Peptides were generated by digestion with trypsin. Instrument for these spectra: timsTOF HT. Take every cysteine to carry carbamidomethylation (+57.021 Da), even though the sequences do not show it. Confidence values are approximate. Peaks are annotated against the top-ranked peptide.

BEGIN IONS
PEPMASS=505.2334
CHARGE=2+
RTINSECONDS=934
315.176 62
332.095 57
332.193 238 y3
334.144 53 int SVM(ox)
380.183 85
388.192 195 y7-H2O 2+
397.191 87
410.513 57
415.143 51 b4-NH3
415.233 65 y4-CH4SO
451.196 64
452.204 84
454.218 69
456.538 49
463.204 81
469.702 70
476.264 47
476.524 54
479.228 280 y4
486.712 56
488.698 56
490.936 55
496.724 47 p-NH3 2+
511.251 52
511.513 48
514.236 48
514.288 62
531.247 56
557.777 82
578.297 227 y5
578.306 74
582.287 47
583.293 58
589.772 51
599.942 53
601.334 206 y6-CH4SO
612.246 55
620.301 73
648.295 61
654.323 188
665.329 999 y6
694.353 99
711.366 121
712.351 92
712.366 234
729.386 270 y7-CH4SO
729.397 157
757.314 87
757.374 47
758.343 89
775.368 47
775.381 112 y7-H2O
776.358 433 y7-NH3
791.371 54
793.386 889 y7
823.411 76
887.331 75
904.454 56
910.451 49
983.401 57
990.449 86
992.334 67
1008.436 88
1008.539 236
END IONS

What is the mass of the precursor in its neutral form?
Subtract 1.00728 from the m/z and multiply the result by 2: 1008.452 Da.

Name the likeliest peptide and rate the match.
SEQSVM(ox)GQK
Certainty: 0.99

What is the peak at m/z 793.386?
m/z 793.386, ion y7, the last 7 residues (QSVMGQK), charge 1+.